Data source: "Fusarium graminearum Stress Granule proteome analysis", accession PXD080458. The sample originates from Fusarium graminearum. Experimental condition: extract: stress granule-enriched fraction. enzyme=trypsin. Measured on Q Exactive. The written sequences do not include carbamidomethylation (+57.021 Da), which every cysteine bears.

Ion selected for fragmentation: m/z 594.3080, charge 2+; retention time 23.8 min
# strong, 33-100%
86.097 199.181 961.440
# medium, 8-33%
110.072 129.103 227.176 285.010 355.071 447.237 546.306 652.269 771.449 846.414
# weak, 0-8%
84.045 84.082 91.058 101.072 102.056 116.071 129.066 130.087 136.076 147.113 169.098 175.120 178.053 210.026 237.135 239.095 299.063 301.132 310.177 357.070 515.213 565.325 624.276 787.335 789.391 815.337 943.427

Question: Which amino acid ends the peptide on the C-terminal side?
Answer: Lysine [K].

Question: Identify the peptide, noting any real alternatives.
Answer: {"LIDGGADVHYK": "99%"}

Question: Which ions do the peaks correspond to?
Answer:
  86.097 immonium L/I
  199.181 a2
  961.440 y9
  110.072 immonium H
  846.414 y8
  447.237 y3
  129.103 y1-H2O
  227.176 b2
  546.306 y4
  84.082 immonium K-NH3
  310.177 y2
  147.113 y1
  301.132 int. HY
  136.076 immonium Y
  130.087 y1-NH3
  943.427 y9-H2O
  129.066 int. GA
  789.391 y7
  101.072 int. GA-CO
  237.135 int. VH

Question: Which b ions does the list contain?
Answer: b2.

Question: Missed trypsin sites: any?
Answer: No missed sites.

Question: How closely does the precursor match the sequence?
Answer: The calculated m/z is 594.3064, so the error is +2.7 ppm.